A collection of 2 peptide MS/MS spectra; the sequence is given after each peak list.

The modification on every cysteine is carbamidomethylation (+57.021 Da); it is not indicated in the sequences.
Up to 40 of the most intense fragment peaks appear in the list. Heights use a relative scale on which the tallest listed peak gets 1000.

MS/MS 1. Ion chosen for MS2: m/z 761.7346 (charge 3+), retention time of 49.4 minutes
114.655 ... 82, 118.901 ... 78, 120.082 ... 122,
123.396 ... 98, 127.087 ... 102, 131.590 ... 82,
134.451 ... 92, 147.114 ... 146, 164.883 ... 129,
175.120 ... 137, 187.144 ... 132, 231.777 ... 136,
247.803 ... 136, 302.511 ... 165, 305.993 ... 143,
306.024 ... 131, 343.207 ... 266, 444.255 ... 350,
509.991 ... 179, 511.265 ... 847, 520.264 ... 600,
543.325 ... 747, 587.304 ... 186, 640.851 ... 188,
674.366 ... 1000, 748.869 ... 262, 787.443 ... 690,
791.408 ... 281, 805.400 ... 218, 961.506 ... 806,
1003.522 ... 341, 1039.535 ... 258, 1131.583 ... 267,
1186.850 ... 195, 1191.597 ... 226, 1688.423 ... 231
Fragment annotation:
175.120: y1 +R
343.207: y3 +PA
444.255: y4 +T
543.325: y5 +V
674.366: y6 +M
787.443: y7 +L
1003.522: y9 +SE
1131.583: y10 +Q
520.264: b4
791.408: b7 +TGL
1039.535: b9 +FT
640.851: b11^2 +LQ
748.869: b13^2 +SE
511.265: b9-18^2
120.082: immonium F
Candidate peptides:
1. RHPETGLFTLQSELMVTPAR (near certain)
Source protein: Advanced glycosylation end product-specific receptor (AGER, Q15109); Residues: 179-198

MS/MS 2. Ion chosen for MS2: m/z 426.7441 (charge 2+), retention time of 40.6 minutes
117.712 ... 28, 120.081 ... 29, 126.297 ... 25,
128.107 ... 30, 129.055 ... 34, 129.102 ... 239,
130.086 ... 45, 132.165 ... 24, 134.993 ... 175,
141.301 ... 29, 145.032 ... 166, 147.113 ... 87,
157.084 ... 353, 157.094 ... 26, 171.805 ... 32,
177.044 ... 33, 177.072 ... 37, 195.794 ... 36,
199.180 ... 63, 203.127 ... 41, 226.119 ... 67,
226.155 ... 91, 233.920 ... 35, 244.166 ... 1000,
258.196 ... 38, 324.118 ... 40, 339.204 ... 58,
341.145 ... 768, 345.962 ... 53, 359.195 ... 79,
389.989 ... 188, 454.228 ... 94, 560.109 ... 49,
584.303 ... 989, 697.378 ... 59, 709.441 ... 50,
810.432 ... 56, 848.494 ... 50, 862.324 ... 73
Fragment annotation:
147.113: y1 +K
244.166: y2 +P
359.195: y3 +D
584.303: y5 +PQ
129.102: y1-18
130.086: y1-17
226.155: y2-18
128.107: a1
226.119: int. PQ
339.204: int. LPQ
341.145: int. PQD
454.228: int. LPQD
Candidate peptides:
1. [+42.0106]-LLPQDPK (near certain)
Source protein: Maleylacetoacetate isomerase (GSTZ1, O43708); Residues: 88-94

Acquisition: The sample analysed here came from Homo sapiens. The sample was digested using trypsin. Fragmentation mode: HCD.